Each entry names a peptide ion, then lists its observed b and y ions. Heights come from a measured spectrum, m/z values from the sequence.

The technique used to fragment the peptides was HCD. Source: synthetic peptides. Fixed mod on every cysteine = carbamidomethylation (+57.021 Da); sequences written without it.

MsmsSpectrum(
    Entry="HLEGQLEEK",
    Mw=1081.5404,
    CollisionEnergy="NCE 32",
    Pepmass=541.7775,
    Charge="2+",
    ions=[(147.113, 280, "y1+"), (251.150, 1000, "b2+"), (276.155, 373, "y2+"), (283.140, 27, "b5++"), (339.682, 29, "b6++"), (380.193, 122, "b3+"), (404.203, 17, "b7++"), (405.198, 138, "y3+"), (437.214, 35, "b4+"), (518.282, 118, "y4+"), (565.273, 337, "b5+"), (646.341, 19, "y5+"), (678.357, 311, "b6+"), (703.362, 291, "y6+"), (807.400, 430, "b7+"), (832.405, 998, "y7+"), (936.442, 167, "b8+"), (945.489, 624, "y8+")]
)

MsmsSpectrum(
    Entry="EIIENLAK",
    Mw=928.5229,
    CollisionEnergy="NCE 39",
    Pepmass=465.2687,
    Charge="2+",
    ions=[(147.113, 494, "y1+"), (218.150, 920, "y2+"), (243.134, 728, "b2+"), (331.234, 433, "y3+"), (344.205, 8, "y6++"), (356.218, 6, "b3+"), (445.277, 590, "y4+"), (574.320, 1000, "y5+"), (687.404, 516, "y6+"), (800.488, 14, "y7+")]
)

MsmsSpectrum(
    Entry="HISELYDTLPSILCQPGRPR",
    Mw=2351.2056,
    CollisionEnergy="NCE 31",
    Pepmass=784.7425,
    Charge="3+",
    ions=[(175.119, 52, "y1+"), (251.150, 379, "b2+"), (272.172, 33, "y2+"), (338.182, 32, "b3+"), (467.225, 45, "b4+"), (580.309, 43, "b5+"), (640.848, 62, "y11++"), (697.390, 44, "y12++"), (747.914, 246, "y13++"), (805.428, 95, "y14++"), (870.436, 28, "y7+"), (886.959, 153, "y15++"), (943.501, 121, "y16++"), (1008.023, 55, "y17++"), (1051.539, 1000, "y18++"), (1108.081, 192, "y19++"), (1280.689, 25, "y11+")]
)

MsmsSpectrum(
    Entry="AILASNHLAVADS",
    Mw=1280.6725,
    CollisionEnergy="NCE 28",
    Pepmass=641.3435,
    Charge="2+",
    ions=[(106.050, 212, "y1+"), (185.128, 1000, "b2+"), (221.077, 793, "y2+"), (292.114, 227, "y3+"), (298.213, 434, "b3+"), (354.195, 26, "b7++"), (369.250, 100, "b4+"), (391.182, 122, "y4+"), (410.737, 45, "b8++"), (446.256, 141, "b9++"), (456.282, 15, "b5+"), (462.219, 15, "y5+"), (495.790, 68, "b10++"), (549.283, 45, "y11++"), (570.325, 9, "b6+"), (575.304, 15, "y6+"), (588.822, 19, "b12++"), (707.383, 275, "b7+"), (712.362, 40, "y7+"), (820.468, 189, "b8+"), (826.405, 34, "y8+"), (891.505, 638, "b9+"), (913.437, 171, "y9+"), (984.474, 314, "y10+"), (990.573, 615, "b10+"), (1061.610, 319, "b11+"), (1097.559, 357, "y11+"), (1176.637, 51, "b12+"), (1210.643, 6, "y12+")]
)

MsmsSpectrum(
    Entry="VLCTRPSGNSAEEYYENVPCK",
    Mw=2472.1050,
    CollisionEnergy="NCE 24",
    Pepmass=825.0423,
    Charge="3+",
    ions=[(147.113, 42, "y1+"), (213.160, 120, "b2+"), (307.143, 53, "y2+"), (373.190, 37, "b3+"), (404.196, 1000, "y3+"), (455.210, 32, "y7++"), (474.238, 11, "b4+"), (493.248, 14, "b9++"), (503.265, 70, "y4+"), (536.764, 61, "b10++"), (572.282, 85, "b11++"), (601.263, 6, "y9++"), (617.308, 113, "y5+"), (630.339, 110, "b5+"), (636.804, 139, "b12++"), (665.785, 12, "y10++"), (701.325, 254, "b13++"), (746.350, 226, "y6+"), (782.857, 118, "b14++"), (814.424, 16, "b7+"), (864.388, 60, "b15++"), (871.445, 13, "b8+"), (909.413, 318, "y7+"), (922.394, 30, "y16++"), (928.910, 58, "b16++"), (985.488, 37, "b9+"), (985.931, 90, "b17++"), (1000.444, 12, "y17++"), (1035.465, 210, "b18++"), (1050.968, 55, "y18++"), (1072.477, 201, "y8+"), (1083.992, 6, "b19++"), (1130.984, 207, "y19++"), (1143.557, 88, "b11+"), (1187.526, 18, "y20++"), (1201.519, 115, "y9+"), (1272.600, 61, "b12+"), (1330.562, 87, "y10+"), (1401.643, 91, "b13+"), (1488.631, 5, "y12+"), (1564.706, 37, "b14+"), (1727.769, 8, "b15+"), (1856.812, 4, "b16+")]
)